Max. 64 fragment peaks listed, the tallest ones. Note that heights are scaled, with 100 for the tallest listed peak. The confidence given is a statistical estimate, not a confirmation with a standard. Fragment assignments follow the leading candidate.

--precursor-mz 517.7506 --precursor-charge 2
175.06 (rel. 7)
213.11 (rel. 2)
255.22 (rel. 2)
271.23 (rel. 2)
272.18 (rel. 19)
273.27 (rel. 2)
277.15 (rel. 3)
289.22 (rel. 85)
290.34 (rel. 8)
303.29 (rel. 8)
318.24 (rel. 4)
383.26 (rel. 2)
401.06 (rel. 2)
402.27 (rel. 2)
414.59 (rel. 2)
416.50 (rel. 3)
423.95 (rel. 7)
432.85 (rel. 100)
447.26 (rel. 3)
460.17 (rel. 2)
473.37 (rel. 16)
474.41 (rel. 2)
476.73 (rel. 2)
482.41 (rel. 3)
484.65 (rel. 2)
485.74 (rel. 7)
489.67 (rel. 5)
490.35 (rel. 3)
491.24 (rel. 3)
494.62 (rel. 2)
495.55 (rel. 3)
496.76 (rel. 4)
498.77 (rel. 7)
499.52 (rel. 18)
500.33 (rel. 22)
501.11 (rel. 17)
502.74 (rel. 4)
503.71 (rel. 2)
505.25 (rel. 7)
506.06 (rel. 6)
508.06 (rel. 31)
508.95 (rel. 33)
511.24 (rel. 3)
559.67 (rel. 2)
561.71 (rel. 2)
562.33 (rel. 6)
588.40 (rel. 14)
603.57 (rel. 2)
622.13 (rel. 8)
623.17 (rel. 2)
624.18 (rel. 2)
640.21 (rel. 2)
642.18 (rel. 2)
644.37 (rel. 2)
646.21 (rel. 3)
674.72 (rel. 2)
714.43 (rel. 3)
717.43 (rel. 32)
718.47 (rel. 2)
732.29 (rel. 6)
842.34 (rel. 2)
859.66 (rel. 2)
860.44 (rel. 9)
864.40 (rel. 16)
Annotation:
y1+ +R	175.06
y2+ +Q	303.29
y4+ +GL	473.37
y5+ +D	588.40
y6+ +E	717.43
y7+ +M[Oxidation]	864.40
y7++	432.85
b3+ +GLM[Oxidation]	318.24
b4+ +E	447.26
b5+ +D	562.33
b8+ +GLQ	860.44
b7-H2O+	714.43
prec-H2O++	508.95
y4+ M+1	474.41
y6+ M+1	718.47
Peptide: GLM[Oxidation]EDGLQR (confident)
Modifications: oxidation on M3; Formula: C41H71N13O16S; Intensity explained: 43%; Backbone bonds with an ion: 6 of 8; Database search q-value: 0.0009; Species: Magallana gigas; Order not fixed by the main ion series: G1-L2, G6-L7

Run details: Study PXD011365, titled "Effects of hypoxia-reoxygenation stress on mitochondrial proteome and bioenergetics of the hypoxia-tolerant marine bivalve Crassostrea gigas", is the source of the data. Taxon: Magallana gigas. Conditions of this sample: material: gill mitochondria. Protease: trypsin. How were the ions fragmented? By CID. Low-resolution MS/MS; allow 0.5 m/z on fragment masses.